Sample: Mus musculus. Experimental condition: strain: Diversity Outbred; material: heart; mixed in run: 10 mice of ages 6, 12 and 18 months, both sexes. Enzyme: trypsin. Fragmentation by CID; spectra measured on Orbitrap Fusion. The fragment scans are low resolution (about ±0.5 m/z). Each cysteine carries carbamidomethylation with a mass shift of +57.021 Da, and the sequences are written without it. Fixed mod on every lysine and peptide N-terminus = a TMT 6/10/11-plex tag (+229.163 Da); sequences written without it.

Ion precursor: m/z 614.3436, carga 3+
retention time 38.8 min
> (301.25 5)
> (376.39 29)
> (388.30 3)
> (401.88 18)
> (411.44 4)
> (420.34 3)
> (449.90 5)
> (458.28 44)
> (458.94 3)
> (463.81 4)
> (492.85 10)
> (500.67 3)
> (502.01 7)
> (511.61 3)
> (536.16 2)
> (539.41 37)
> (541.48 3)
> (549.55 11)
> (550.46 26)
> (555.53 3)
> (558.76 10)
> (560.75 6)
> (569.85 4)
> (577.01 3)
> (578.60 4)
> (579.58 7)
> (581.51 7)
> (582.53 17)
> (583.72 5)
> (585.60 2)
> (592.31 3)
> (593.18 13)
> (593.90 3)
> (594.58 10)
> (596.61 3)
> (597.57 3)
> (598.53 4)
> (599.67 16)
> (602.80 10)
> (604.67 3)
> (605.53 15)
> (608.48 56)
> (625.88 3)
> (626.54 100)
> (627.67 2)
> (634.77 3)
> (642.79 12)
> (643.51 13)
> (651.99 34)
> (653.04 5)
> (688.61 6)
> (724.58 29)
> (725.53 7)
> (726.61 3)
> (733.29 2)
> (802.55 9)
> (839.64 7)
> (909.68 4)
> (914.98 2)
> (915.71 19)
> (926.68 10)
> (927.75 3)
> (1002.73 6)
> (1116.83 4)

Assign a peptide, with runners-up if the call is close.
TTQQNISNVSYK, probability 99%

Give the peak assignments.
376.39 y1, 539.41 y2, 626.54 y3, 839.64 y5, 420.34 y5^2, 926.68 y6, 463.81 y6^2, 688.61 b4, 802.55 b5, 401.88 b5^2, 915.71 b6, 458.28 b6^2, 1002.73 b7, 502.01 b7^2, 1116.83 b8, 558.76 b8^2, 651.99 b10^2, 492.85 b7-H2O^2, 599.67 b9-H2O^2, 724.58 b11-H2O^2, 627.67 y3+i, 927.75 y6+i

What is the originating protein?
Nebulette (Nebl, B7ZCI2), residues 585 to 596.

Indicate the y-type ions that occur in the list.
y1, y2, y3, y5 and y6.